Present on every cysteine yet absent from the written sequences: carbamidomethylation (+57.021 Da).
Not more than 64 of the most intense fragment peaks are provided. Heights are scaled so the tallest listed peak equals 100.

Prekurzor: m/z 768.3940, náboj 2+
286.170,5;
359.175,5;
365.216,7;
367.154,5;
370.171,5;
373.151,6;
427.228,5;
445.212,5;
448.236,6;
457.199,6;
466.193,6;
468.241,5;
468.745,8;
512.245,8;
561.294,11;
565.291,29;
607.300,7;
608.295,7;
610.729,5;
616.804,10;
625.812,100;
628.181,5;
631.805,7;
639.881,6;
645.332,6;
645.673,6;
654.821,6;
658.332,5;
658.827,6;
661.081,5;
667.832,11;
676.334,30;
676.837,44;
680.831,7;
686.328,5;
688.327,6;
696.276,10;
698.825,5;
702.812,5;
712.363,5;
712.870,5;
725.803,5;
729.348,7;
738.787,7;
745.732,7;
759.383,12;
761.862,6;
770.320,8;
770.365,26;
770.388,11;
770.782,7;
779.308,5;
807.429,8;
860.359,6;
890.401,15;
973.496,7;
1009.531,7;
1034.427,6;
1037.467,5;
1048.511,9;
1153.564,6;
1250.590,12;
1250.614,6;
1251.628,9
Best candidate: IATPGSTTEIPFSSK (0.99)
Modifications: none
Elemental formula: C68H110N16O24
Theoretical neutral mass: 1534.7879 Da
Precursor error: -9.4 ppm
Share of listed intensity explained: 42%
Neutral mass: 1534.773 Da
Residues the ladder does not order: I1-A2, G5-I10, F12-K15
Fragment matches: y12^2+ 625.81, y13^2+ 13C 676.84, y13^2+ 676.33, y5 565.29, precursor-18^2+ 759.38, y12-18^2+ 616.80, y12 13C 1251.63, b4-18 365.22, y11 1153.56, y12 1250.61, y4 468.24, b3 286.17

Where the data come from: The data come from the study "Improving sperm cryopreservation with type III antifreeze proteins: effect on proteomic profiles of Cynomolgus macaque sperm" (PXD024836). The sample: organism: Macaca fascicularis; material: sperm. Proteolysis: trypsin. The mass spectrometer used for acquisition was timsTOF Pro.